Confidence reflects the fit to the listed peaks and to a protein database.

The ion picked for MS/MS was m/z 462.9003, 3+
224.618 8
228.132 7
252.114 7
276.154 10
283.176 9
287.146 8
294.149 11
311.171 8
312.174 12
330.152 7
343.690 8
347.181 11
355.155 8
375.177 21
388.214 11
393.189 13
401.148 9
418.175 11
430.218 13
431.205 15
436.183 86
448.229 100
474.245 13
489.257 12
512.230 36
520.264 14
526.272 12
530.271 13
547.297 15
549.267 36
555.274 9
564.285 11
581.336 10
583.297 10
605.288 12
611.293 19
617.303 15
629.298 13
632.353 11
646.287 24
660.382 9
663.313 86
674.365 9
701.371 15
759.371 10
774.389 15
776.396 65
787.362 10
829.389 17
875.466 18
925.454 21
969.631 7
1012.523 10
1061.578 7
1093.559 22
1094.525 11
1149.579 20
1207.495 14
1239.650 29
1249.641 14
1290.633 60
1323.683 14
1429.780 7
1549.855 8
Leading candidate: M[+15.9949]LNHVLNIC[+57.0215]EK 0.99
Modifications: oxidation on M1 and carbamidomethylation on C9
Calculated monoisotopic mass: 1385.6795 Da
Share of listed intensity explained: 54%
Cleavages seen: 8 of 10
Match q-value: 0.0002
Protein's organism: Mus musculus
Measured neutral mass: 1385.679 Da
Residues whose order the peaks leave open: L2-N3, E10-K11
Assignments: 228.132 (internal-LN), 276.154 (y2), 311.171 (b3-CH4SO), 347.181 (a3), 375.177 (b3), 418.175 (y3-H2O), 436.183 (y3), 448.229 (b4-CH4SO), 512.230 (b4), 547.297 (b5-CH4SO), 549.267 (y4), 555.274 (y9-NH3++), 611.293 (b5), 646.287 (y5-NH3), 660.382 (b6-CH4SO), 663.313 (y5), 759.371 (y6-NH3), 776.396 (y6), 875.466 (y7), 1012.523 (y8), 1094.525 (b9-NH3), 1239.650 (y10)

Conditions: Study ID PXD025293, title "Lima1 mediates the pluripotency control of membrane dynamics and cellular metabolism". Organism of origin: Mus musculus. Sample conditions: treatment: proximity-dependent biotinylation of Lima1 interactors; extract: anti-biotin antibody enrichment of biotinylated peptides. Protein digestion was performed with trypsin. Which instrument? timsTOF Pro. Where isotope peaks gave a fragment's charge, it was converted to its singly charged m/z.